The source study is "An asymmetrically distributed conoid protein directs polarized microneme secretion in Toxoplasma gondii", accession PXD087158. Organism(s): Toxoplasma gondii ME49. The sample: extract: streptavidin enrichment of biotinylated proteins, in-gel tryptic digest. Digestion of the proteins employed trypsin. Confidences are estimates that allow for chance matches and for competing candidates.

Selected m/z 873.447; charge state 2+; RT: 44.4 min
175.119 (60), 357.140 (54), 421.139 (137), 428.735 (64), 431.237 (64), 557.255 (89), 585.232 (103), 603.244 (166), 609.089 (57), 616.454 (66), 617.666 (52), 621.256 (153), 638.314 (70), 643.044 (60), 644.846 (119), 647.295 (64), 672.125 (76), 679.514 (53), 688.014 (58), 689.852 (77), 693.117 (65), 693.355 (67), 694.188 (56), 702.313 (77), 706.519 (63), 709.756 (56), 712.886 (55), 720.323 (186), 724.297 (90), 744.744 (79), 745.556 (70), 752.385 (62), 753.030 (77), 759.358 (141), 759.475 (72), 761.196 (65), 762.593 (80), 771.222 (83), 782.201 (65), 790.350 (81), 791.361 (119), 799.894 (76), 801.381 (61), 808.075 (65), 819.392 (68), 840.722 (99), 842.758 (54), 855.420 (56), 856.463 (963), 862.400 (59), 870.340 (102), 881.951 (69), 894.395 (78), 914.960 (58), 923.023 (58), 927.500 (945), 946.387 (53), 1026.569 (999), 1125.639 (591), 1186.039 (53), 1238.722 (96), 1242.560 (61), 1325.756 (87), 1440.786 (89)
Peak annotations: {"y1": 175.12, "y4": 431.24, "y8": 856.46, "y8(2+)": 428.74, "y9": 927.50, "y10": 1026.57, "y11": 1125.64, "y12": 1238.72, "y13": 1325.76, "y14": 1440.79, "b4": 421.14, "b6": 621.26, "b7": 720.32, "b8": 819.39, "b4-CH4SO": 357.14, "b6-CH4SO": 557.26, "b6-H2O": 603.24, "b7-H2O": 702.31, "b8-H2O": 801.38}
Call: TGM(ox)DSLVVAPISQANAR
Estimated confidence: almost certain, 99%
Mods: oxidation on M3
Molecular formula: C72H124N22O26S
Theoretical neutral mass: 1744.8778 Da
Cleavages seen: 9 of 16
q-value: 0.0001
From protein: RNA helicase (TGME49_312280, A0A125YKC6)
Precursor neutral mass: 1744.879 Da
Order not fixed by the main ion series: T1-M3, P10-Q13, A14-A16